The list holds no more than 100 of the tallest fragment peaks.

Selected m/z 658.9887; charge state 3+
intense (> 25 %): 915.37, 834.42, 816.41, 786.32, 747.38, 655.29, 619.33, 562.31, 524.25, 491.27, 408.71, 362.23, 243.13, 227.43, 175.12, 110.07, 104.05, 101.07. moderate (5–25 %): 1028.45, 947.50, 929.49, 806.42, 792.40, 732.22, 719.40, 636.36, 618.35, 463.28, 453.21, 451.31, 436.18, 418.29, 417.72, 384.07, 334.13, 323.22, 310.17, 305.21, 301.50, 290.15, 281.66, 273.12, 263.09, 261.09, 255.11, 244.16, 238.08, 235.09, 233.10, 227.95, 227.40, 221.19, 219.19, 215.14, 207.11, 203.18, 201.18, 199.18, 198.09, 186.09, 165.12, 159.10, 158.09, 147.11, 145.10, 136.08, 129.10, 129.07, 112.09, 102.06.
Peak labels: y1 (175.12) | b2 (491.27) | b6-18 (816.41) | b6 (834.42) | y7 (915.37) | b3 (562.31) | b4 (619.33) | y6 (786.32) | y5 (655.29) | b5 (747.38) | y4 (524.25) | imm(M) (104.05) | internal-LE (243.13) | b1 (362.23) | imm(Q) (101.07) | b7 (947.50) | y8 (1028.45) | y2-17 (273.12) | internal-GQ (186.09) | a6 (806.42) | y3 (453.21) | imm(Y) (136.08) | imm(E) (102.06) | a2 (463.28) | b7-18 (929.49) | internal-MM (263.09) | y1-17 (158.09) | internal-AG (129.07) | internal-EM (261.09) | imm(R-17) (112.09) | y3-17 (436.18) | y2 (290.15) | internal-MM-28 (235.09) | internal-LE-28 (215.14)
Suggested sequence: (itraq8)-GEAGQSLLEMMAYDR - very strong
Modifications: an iTRAQ 8-plex tag on the N-terminus; Molecular formula: C76[13C]7H135N22[15N]O28S2; Calculated mass: 1973.9494 Da; Bond coverage: 14 of 14; Observed mass: 1973.944 Da

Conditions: This one is from Capra hircus. The sample: strain: Anhui white goat; material: ovary; itraq mix: prepubertal and pubertal ovaries. enzyme=trypsin. Instrument of acquisition: Q Exactive HF.